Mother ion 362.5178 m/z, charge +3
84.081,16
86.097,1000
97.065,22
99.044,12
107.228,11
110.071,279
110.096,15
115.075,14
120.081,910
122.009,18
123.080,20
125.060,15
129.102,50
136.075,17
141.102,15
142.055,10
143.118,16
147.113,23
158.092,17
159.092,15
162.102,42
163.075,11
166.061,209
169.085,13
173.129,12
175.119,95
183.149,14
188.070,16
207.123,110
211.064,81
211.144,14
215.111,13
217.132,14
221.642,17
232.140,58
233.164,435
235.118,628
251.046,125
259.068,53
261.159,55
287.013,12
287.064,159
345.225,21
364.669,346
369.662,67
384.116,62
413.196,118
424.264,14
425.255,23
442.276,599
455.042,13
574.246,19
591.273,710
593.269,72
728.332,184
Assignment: LFPHC[+45.9877]PLGR, high
Mods: methylthio (MMTS) blocking on C5 | Calculated monoisotopic mass: 1084.5310 Da | Precursor mass error: +0.5 ppm | Matched intensity: 86% | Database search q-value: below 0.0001 | Precursor neutral mass: 1084.532 Da | Residues the ladder does not order: L1-F2
Assignments: y1 = 175.119, y2 = 232.140, y3 = 345.225, y4 = 442.276, y4^2 = 221.642, y5 = 591.273, y6 = 728.332, y6^2 = 364.669, y7^2 = 413.196, b2 = 261.159, y1-NH3 = 158.092, y2-NH3 = 215.111, y4-H2O = 424.264, y5-NH3 = 574.246, a2 = 233.164, internal-PL-CO = 183.149, internal-PH-CO = 207.123, internal-PL = 211.144, internal-PH = 235.118, internal-HC[+45.9877]-CO = 259.068, internal-HC[+45.9877] = 287.064, internal-PHC[+45.9877] = 384.116, immonium L/I = 86.097, immonium H = 110.071, immonium F = 120.081

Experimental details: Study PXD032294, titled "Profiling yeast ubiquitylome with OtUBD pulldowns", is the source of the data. The specimen is from Saccharomyces cerevisiae. Conditions of this sample: material: whole cell lysate, affinity pulldown eluate; medium: YPD; time: mid-exponential phase. Protein cleavage by trypsin. Which instrument? Q Exactive.